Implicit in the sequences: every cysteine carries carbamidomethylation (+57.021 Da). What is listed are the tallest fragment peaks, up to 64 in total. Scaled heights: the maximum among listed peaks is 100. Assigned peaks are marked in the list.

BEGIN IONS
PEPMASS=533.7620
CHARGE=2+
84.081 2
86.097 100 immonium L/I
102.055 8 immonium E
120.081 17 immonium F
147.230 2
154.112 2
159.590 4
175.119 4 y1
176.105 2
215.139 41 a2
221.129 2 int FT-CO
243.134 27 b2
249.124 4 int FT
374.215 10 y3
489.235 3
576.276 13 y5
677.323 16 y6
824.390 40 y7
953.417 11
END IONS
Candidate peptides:
  IEFTSDQAR (secure, 99%)
Modifications: none
Elemental formula: C45H71N13O17
Precursor error: +0.3 ppm
Protein match: Seizure 6-like protein (SEZ6L, Q9BYH1)
Protein positions: 542-550
Taxon: Homo sapiens
Observed mass: 1065.509 Da
Stretches of unproven order: I1-E2, S5-D6, Q7-A8

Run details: Taxon: Homo sapiens. Experimental condition: material: cerebrospinal fluid. The proteins underwent trypsin digestion. Mass spectrometer: Q Exactive. Processing: isotope clusters collapsed and converted to charge 1; other peaks left as measured.